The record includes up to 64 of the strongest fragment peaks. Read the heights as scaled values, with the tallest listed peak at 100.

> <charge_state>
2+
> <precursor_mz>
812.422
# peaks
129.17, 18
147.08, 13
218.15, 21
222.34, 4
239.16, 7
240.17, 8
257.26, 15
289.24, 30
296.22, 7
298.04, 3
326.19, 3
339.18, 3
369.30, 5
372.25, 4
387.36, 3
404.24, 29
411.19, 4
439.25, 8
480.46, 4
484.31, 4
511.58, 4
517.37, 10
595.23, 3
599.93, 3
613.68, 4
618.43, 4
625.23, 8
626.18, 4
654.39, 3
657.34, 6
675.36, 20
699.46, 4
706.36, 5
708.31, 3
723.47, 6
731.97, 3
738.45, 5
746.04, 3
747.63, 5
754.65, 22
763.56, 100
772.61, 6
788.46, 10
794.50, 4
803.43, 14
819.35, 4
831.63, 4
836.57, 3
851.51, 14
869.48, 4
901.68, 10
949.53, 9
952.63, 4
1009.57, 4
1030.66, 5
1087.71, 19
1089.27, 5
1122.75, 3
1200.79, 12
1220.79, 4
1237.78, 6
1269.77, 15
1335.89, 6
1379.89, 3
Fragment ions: 129.17 is y1-H2O | 147.08 is y1 | 218.15 is y2 | 339.18 is b3-NH3 | 439.25 is b4-H3PO4 | 517.37 is y5 | 625.23 is b6-H3PO4 | 706.36 is b6-NH3 | 723.47 is b6 | 763.56 is prec-H3PO4++ | 803.43 is prec-H2O++ | 901.68 is y9 | 1009.57 is b10-H3PO4 | 1030.66 is y10 | 1087.71 is y11 | 1379.89 is b14-H3PO4
Best hit: QVKT[Phospho]GESIIAADLAK
Assignment confidence: weak, 50%
Also possible: QVKT[Phospho]GEISIAADLAK, very weak, 30%; QKVT[Phospho]GESIIAADLAK, very weak, 20%
Observed mass: 1622.829 Da

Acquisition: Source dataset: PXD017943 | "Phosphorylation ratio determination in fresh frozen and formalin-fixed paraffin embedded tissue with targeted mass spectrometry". Species of origin: Homo sapiens. Experimental condition: material: fresh frozen brain tissue; clinical group: glioblastoma multiforme. Instrument: Orbitrap Fusion Lumos. Expect fragment mass errors of up to 0.5 m/z.